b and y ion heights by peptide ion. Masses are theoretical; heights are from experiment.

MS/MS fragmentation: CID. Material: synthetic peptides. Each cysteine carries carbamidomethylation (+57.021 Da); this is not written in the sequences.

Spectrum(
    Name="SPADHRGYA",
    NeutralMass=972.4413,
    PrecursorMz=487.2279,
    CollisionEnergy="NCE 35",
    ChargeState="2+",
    peaks={185.0921: (190, "b2"), 253.1183: (20, "y2"), 256.1292: (160, "b3"), 302.1535: (60, "y5²⁺"), 332.6617: (20, "b6²⁺"), 361.1725: (100, "b7²⁺"), 371.1561: (490, "b4"), 395.1855: (520, "y7²⁺"), 442.7041: (1000, "b8²⁺"), 443.7119: (940, "y8²⁺"), 466.2408: (210, "y4"), 508.2150: (50, "b5"), 603.2997: (880, "y5"), 664.3162: (50, "b6"), 718.3267: (520, "y6"), 721.3376: (50, "b7"), 789.3638: (470, "y7"), 886.4166: (20, "y8")}
)

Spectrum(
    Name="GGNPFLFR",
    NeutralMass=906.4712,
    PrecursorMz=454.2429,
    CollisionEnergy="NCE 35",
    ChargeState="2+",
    peaks={175.1190: (30, "y1"), 229.0931: (180, "b3"), 322.1874: (190, "y2"), 326.1459: (30, "b4"), 340.2000: (270, "y5²⁺"), 397.2214: (450, "y6²⁺"), 435.2714: (90, "y3"), 473.2143: (30, "b5"), 582.3398: (90, "y4"), 586.2984: (130, "b6"), 679.3926: (1000, "y5"), 733.3668: (40, "b7"), 793.4355: (10, "y6")}
)

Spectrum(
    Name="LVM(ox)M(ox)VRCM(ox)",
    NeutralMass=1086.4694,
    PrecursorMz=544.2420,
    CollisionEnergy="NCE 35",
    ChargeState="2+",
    peaks={166.0532: (40, "y1"), 213.1598: (60, "b2"), 326.0839: (110, "y2"), 360.1952: (80, "b3"), 438.1657: (1000, "y6²⁺"), 461.7190: (120, "b7²⁺"), 482.1850: (350, "y3"), 487.7000: (190, "y7²⁺"), 507.2306: (90, "b4"), 581.2534: (130, "y4"), 606.2990: (140, "b5"), 728.2888: (190, "y5"), 762.4001: (150, "b6"), 875.3242: (330, "y6"), 922.4307: (90, "b7")}
)

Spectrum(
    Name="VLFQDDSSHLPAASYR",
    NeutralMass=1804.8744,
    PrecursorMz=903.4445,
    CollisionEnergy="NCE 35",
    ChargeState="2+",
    peaks={338.1823: (20, "y2"), 425.2143: (50, "y3"), 496.2514: (30, "y4"), 567.2885: (30, "y5"), 602.2913: (20, "y11²⁺"), 603.3137: (20, "b5"), 655.8224: (20, "b12²⁺"), 659.8047: (10, "y12²⁺"), 664.3413: (1000, "y6"), 718.3406: (30, "b6"), 723.8340: (60, "y13²⁺"), 777.4254: (210, "y7"), 797.3682: (300, "y14²⁺"), 805.3727: (20, "b7"), 853.9103: (70, "y15²⁺"), 914.4843: (100, "y8"), 1001.5163: (110, "y9"), 1029.4636: (190, "b9"), 1088.5483: (130, "y10"), 1142.5476: (620, "b10"), 1203.5753: (100, "y11"), 1239.6005: (10, "b11"), 1310.6376: (50, "b12"), 1318.6022: (80, "y12"), 1381.6747: (50, "b13"), 1446.6608: (20, "y13"), 1468.7067: (20, "b14"), 1593.7292: (20, "y14"), 1631.7700: (20, "b15")}
)

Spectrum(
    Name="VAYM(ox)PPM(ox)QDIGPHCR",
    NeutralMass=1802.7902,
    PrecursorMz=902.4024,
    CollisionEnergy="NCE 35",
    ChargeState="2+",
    peaks={334.1761: (40, "b3"), 335.1496: (50, "y2"), 481.2115: (110, "b4"), 565.2475: (10, "y9²⁺"), 569.2613: (100, "y4"), 613.7739: (60, "y10²⁺"), 626.2827: (240, "y5"), 662.3003: (1000, "y11²⁺"), 735.8180: (220, "y12²⁺"), 739.3668: (300, "y6"), 817.3496: (190, "y13²⁺"), 822.3525: (20, "b7"), 852.8682: (40, "y14²⁺"), 854.3937: (60, "y7"), 950.4110: (20, "b8"), 982.4523: (30, "y8"), 1065.4380: (120, "b9"), 1129.4877: (10, "y9"), 1178.5221: (90, "b10"), 1226.5405: (60, "y10"), 1235.5435: (30, "b11"), 1323.5933: (650, "y11"), 1469.6552: (30, "b13"), 1470.6287: (20, "y12")}
)

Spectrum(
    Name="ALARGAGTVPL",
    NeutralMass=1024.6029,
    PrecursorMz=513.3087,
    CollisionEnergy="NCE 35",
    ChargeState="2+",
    peaks={229.1547: (640, "y2"), 328.2231: (50, "y3"), 399.2350: (20, "b9²⁺"), 447.7614: (60, "b10²⁺"), 486.2922: (10, "y5"), 540.3253: (20, "b6"), 698.3944: (50, "b8"), 797.4628: (1000, "b9")}
)

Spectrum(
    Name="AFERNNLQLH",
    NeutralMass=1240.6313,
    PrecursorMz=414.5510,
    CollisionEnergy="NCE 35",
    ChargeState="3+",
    peaks={156.0768: (20, "y1"), 219.1128: (150, "b2"), 255.6554: (20, "y4²⁺"), 269.1608: (30, "y2"), 312.6768: (10, "y5²⁺"), 366.6748: (50, "b6²⁺"), 369.6983: (40, "y6²⁺"), 397.2194: (260, "y3"), 423.2169: (100, "b7²⁺"), 447.7488: (80, "y7²⁺"), 487.2462: (30, "b8²⁺"), 504.2565: (130, "b4"), 510.3035: (80, "y4"), 512.2701: (1000, "y8²⁺"), 543.7881: (10, "b9²⁺"), 585.8044: (110, "y9²⁺"), 618.2994: (30, "b5"), 732.3423: (30, "b6")}
)

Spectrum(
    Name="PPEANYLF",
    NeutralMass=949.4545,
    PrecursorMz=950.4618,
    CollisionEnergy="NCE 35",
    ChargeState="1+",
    peaks={324.1554: (330, "b3"), 395.1925: (320, "b4"), 509.2354: (330, "b5"), 556.2766: (30, "y4"), 627.3137: (190, "y5"), 672.2988: (660, "b6"), 785.3828: (1000, "b7"), 853.4091: (240, "y7")}
)

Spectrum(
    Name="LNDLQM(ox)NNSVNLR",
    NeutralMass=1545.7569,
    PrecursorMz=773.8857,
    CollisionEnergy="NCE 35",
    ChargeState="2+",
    peaks={228.1343: (34, "b2"), 288.2030: (182, "y2"), 343.1612: (307, "b3"), 351.6983: (11, "y6²⁺"), 402.2459: (864, "y3"), 408.7198: (11, "y7²⁺"), 456.2453: (136, "b4"), 482.2375: (23, "y8²⁺"), 501.3144: (352, "y4"), 546.2667: (148, "y9²⁺"), 584.3038: (216, "b5"), 588.3464: (545, "y5"), 602.8088: (205, "y10²⁺"), 660.3223: (432, "y11²⁺"), 702.3893: (420, "y6"), 717.3437: (193, "y12²⁺"), 731.3392: (193, "b6"), 816.4323: (636, "y7"), 845.3822: (148, "b7"), 959.4251: (216, "b8"), 963.4677: (1000, "y8"), 1046.4572: (227, "b9"), 1091.5262: (898, "y9"), 1145.5255: (216, "b10"), 1204.6102: (227, "y10"), 1259.5685: (125, "b11"), 1319.6372: (227, "y11"), 1372.6526: (205, "b12")}
)

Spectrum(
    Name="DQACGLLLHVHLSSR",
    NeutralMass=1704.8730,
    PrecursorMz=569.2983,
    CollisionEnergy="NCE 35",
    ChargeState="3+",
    peaks={244.0928: (110, "b2"), 315.1299: (40, "b3"), 349.1830: (10, "y3"), 418.2303: (40, "y7²⁺"), 462.2671: (20, "y4"), 475.1606: (90, "b4"), 504.7502: (20, "b9²⁺"), 531.3143: (120, "y9²⁺"), 532.1820: (80, "b5"), 554.2844: (30, "b10²⁺"), 587.8564: (20, "y10²⁺"), 599.3260: (20, "y5"), 616.3671: (320, "y11²⁺"), 622.8138: (20, "b11²⁺"), 645.2661: (20, "b6"), 696.3824: (440, "y12²⁺"), 698.3944: (20, "y6"), 722.8719: (30, "b13²⁺"), 731.9010: (1000, "y13²⁺"), 758.3502: (10, "b7"), 835.4533: (10, "y7")}
)

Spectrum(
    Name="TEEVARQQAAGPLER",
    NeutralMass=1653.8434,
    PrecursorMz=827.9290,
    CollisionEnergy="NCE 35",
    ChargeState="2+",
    peaks={304.1616: (10, "y2"), 360.1401: (40, "b3"), 459.2086: (20, "b4"), 485.2592: (10, "y9²⁺"), 514.2984: (80, "y4"), 563.3098: (40, "y10²⁺"), 571.3198: (150, "y5"), 598.8284: (40, "y11²⁺"), 642.3569: (150, "y6"), 648.3625: (480, "y12²⁺"), 686.3468: (130, "b6"), 713.3940: (1000, "y7"), 740.8732: (10, "b14²⁺"), 777.4052: (40, "y14²⁺"), 814.4053: (30, "b7"), 841.4526: (110, "y8"), 942.4639: (100, "b8"), 969.5112: (200, "y9"), 1013.5010: (110, "b9"), 1084.5382: (220, "b10"), 1141.5596: (180, "b11"), 1351.6964: (50, "b13"), 1480.7390: (280, "b14")}
)

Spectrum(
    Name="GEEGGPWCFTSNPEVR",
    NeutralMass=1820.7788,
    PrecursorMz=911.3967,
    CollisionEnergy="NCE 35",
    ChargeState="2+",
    peaks={274.1874: (110, "y2"), 403.2299: (20, "y3"), 430.1569: (20, "b5"), 500.2827: (1000, "y4"), 527.2096: (30, "b6"), 555.2559: (20, "y9²⁺"), 614.3256: (300, "y5"), 648.2955: (20, "y10²⁺"), 696.8219: (320, "y11²⁺"), 701.3577: (450, "y6"), 713.2889: (90, "b7"), 725.3326: (210, "y12²⁺"), 753.8433: (230, "y13²⁺"), 802.4053: (580, "y7"), 818.3646: (230, "y14²⁺"), 873.3196: (160, "b8"), 882.8859: (50, "y15²⁺"), 949.4738: (610, "y8"), 1020.3880: (150, "b9"), 1109.5044: (620, "y9"), 1121.4357: (110, "b10"), 1208.4677: (80, "b11"), 1295.5837: (60, "y10"), 1322.5106: (380, "b12"), 1392.6365: (180, "y11"), 1449.6580: (40, "y12"), 1506.6794: (40, "y13"), 1548.6060: (50, "b14"), 1647.6744: (90, "b15")}
)

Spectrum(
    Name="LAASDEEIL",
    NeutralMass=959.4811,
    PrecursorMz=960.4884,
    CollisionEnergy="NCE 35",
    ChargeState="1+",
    peaks={458.2245: (90, "b5"), 503.2711: (20, "y4"), 587.2672: (150, "b6"), 618.2981: (10, "y5"), 705.3301: (50, "y6"), 716.3098: (200, "b7"), 776.3672: (140, "y7"), 829.3938: (1000, "b8"), 847.4044: (60, "y8")}
)